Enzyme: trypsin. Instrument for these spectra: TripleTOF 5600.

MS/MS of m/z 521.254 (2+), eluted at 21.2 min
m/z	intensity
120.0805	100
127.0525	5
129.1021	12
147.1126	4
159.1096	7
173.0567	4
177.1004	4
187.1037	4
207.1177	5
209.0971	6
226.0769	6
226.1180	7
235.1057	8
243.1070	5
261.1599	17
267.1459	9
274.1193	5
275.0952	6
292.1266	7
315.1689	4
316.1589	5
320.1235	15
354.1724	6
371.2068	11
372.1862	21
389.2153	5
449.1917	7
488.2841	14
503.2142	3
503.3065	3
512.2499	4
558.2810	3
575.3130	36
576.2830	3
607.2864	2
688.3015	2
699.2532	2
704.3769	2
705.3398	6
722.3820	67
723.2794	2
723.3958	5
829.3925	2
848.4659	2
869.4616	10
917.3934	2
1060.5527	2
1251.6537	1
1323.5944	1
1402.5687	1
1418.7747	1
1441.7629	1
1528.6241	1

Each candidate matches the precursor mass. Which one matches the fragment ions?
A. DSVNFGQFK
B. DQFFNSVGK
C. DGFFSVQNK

DGFFSVQNK, listed as C. Matched b and y ions: 1 for A, 1 for B and 9 for C.

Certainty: 99%
Assignments:
  120.0805 imm. F
  129.1021 y1-H2O+
  147.1126 y1+
  173.0567 b2+
  243.1070 int(QN)
  261.1599 y2+
  292.1266 a3+
  315.1689 int(SVQ)
  320.1235 b3+
  371.2068 y3-H2O+
  372.1862 y3-NH3+
  389.2153 y3+
  488.2841 y4+
  512.2499 parent-H2O++
  558.2810 y5-NH3+
  575.3130 y5+
  704.3769 y6-H2O+
  722.3820 y6+
  869.4616 y7+